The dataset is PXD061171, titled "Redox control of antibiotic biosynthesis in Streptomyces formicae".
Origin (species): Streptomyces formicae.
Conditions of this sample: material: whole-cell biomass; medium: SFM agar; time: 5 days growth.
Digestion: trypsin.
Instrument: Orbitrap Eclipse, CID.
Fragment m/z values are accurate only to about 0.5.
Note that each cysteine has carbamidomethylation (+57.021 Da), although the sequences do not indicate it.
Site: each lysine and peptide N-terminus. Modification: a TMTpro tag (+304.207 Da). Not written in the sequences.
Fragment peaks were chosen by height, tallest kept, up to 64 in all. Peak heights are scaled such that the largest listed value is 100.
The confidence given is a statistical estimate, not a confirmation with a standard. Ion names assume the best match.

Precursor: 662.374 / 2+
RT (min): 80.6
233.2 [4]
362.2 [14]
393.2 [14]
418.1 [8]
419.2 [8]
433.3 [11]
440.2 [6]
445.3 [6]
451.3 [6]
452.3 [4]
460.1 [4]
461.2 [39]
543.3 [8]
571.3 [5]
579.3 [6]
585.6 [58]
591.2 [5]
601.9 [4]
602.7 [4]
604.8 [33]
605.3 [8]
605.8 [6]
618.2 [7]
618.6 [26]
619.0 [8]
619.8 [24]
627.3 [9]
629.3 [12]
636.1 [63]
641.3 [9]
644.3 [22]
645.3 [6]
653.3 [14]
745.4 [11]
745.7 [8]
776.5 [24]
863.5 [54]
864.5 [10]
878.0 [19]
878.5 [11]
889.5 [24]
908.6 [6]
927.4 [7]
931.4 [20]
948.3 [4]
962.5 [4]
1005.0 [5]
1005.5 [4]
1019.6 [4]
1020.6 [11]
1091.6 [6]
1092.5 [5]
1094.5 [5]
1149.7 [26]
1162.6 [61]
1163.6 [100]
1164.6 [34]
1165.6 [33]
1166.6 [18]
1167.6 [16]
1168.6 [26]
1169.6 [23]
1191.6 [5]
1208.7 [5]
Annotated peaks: b1 362.2, y3-NH3 418.1, a2 433.3, b2 461.2, b4 629.3, precursor-H2O++ 653.3, b5 776.5, y7 863.5, y7 isotope 864.5, b6 889.5, y8 962.5, b7 1020.6, b8 1149.7
Potential peptides:
1. GVPAFLMER (prob. 99%)
Mods: only the fixed ones | Theoretical neutral mass: 1322.7341 Da | Share of listed intensity explained: 24% | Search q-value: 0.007 | Protein match: Lysine N-acyltransferase MbtK (KY5_2923, A0A291Q888) | Residues: 72-80 | Residues whose order the peaks leave open: P3-A4